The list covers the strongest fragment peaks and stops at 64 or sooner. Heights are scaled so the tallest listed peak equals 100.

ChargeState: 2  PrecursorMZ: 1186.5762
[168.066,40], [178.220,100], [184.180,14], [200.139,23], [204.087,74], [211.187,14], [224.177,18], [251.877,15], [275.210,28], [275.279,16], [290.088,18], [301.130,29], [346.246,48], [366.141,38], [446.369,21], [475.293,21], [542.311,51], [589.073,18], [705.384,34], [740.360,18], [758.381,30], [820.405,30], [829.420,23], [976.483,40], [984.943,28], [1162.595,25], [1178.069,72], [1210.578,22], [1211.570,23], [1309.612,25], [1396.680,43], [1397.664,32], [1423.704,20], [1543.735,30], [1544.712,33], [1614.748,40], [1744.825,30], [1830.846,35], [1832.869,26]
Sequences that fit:
- KLYHSEAFSVNFEDTEEAKK [very high, 99%]
Modified residues: none; Theoretical neutral mass: 2371.1332 Da; Explained intensity: 57%; Cleavages seen: 12 of 19; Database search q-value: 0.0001; Neutral mass: 2371.138 Da
Ion assignments: AK internal = 200.139 | b2-H2O = 224.177 | y2 = 275.210 | YH internal = 301.130 | y3 = 346.246 | y4 = 475.293 | b4 = 542.311 | y6 = 705.384 | b6-H2O = 740.360 | b6 = 758.381 | y7 = 820.405 | b7 = 829.420 | b8 = 976.483 | b10 = 1162.595 | precursor-NH3^2+ = 1178.069 | y10 = 1210.578 | y11 = 1309.612 | y12 = 1396.680 | b12 = 1423.704 | y13 = 1543.735 | y14 = 1614.748 | y16 = 1830.846

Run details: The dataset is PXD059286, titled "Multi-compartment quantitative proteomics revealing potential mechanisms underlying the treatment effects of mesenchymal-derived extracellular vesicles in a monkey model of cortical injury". Organism of origin: Macaca mulatta. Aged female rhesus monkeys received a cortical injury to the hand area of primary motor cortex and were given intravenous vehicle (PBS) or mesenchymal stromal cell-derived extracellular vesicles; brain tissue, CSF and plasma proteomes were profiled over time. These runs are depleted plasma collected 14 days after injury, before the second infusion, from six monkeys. Conditions of this sample: material: depleted plasma; health: cortical injury of primary motor cortex; time: 14 days after injury (before second infusion). Cleavage enzyme: trypsin. Acquisition details: instrument Orbitrap Fusion Lumos, fragmentation HCD.